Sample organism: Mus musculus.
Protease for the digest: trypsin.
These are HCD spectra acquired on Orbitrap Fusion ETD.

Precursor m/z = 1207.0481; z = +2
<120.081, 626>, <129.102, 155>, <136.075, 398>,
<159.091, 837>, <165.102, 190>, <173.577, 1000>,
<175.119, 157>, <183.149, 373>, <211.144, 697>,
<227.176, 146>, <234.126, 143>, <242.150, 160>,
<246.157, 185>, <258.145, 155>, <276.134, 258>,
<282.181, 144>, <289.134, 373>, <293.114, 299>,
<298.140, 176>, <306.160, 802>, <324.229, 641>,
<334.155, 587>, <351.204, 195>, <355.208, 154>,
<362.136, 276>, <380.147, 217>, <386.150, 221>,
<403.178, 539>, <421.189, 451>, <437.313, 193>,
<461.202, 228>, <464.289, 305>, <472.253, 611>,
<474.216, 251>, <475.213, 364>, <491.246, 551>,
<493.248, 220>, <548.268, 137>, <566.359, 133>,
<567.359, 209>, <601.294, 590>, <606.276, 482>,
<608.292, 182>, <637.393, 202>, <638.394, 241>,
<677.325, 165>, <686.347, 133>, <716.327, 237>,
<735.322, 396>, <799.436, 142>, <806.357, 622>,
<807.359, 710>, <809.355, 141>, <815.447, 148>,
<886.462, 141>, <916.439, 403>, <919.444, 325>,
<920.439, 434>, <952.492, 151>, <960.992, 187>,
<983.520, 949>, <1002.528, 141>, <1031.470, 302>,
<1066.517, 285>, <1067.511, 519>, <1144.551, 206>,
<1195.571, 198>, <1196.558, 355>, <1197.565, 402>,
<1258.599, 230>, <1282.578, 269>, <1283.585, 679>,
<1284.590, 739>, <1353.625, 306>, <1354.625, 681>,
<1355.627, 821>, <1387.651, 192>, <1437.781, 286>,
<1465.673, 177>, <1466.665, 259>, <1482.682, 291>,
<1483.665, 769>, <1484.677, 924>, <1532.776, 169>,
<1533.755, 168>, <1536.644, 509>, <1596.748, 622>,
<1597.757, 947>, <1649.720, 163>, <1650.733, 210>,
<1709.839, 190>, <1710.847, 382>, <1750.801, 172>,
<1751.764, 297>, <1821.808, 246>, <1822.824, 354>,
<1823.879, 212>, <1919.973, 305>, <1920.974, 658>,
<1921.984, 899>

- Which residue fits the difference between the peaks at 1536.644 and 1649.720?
  Here the gap is 113.076, a match for leucine or isoleucine (L/I) with its residue mass of 113.084.

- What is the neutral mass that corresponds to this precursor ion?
  2412.082 Da, calculated as (m/z − 1.00728) × 2.

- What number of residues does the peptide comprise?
  The peptide has 21 residues.

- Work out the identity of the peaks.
  y1 +R = 175.12; y2 +A = 246.16; y4 +PE = 472.25; y5 +E = 601.29; y6 +D = 716.33; y8 +SL = 916.44; y9 +D = 1031.47; y10 +L = 1144.55; y11 +N = 1258.60; y12 +E = 1387.65; y13 +C(+45.99) = 1536.64; y14 +L = 1649.72; y16 +AT = 1821.81; b2 +YE = 293.11; b3 +S = 380.15; b3-H2O = 362.14; b4-H2O = 461.20; imm. Y = 136.08; y14+i = 1650.73; y16+i = 1822.82

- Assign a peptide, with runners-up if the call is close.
  YESVIATLC(+45.99)ENLDSLDEPEAR
Probability: 0.99
Looks chimeric with: WFSAPLLLEASEFLAEDSQEK, 2+, precursor 1205.60. Ions: b2 = 334.16; b3 = 421.19; y4 = 491.25; y5 = 606.28; y6 = 735.32; y7 = 806.36; b7 = 815.45; y8 = 919.44; y11 = 1282.58; y12 = 1353.63